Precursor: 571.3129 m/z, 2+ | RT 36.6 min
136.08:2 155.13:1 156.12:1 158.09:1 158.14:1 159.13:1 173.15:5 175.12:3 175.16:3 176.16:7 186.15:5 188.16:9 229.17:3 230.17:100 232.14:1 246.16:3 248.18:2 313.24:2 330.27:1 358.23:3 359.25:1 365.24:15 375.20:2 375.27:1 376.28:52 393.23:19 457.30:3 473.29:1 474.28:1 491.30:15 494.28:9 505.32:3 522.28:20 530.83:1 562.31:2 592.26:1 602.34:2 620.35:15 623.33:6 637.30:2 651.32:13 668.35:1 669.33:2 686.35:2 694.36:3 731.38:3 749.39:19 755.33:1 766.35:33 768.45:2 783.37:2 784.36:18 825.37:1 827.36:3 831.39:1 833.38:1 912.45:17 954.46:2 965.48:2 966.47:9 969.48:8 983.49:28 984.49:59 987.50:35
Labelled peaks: 230.17 [tag ion] | 376.28 [y1] | 766.35 [b6] | 522.28 [b4] | 749.39 [y4] | 393.23 [b3] | 620.35 [y3] | 365.24 [a3] | 491.30 [y2] | 651.32 [b5] | 494.28 [a4] | 623.33 [a5] | 731.38 [y4-H2O] | 375.20 [y4^2+] | 602.34 [y3-H2O] | 562.31 [p-H2O^2+] | 474.28 [y2-NH3] | 473.29 [y2-H2O] | 359.25 [y1-NH3]
Proposed peptide: RVHEEDK[TMT6plex], 90%
Modified residues: a TMT 6/10/11-plex tag on K7
Formula: C45[13C]4H81N14[15N]O16
Precursor error: +1.9 ppm
Share of listed intensity explained: 56%
Bonds covered: 4 of 6
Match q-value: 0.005
Observed mass: 1140.611 Da
Residues whose order the peaks leave open: R1-H3

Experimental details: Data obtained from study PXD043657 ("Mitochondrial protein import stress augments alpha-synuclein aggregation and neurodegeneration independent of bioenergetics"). Sample source (organism): Mus musculus. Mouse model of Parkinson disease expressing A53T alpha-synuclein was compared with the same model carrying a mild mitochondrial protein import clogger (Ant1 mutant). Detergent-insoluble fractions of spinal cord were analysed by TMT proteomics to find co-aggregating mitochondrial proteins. The sample: material: spinal cord, Triton X-100 insoluble fraction; extract: 0.5% Triton X-100 insoluble fraction. The digest was prepared with trypsin. The data come from Orbitrap Fusion Lumos.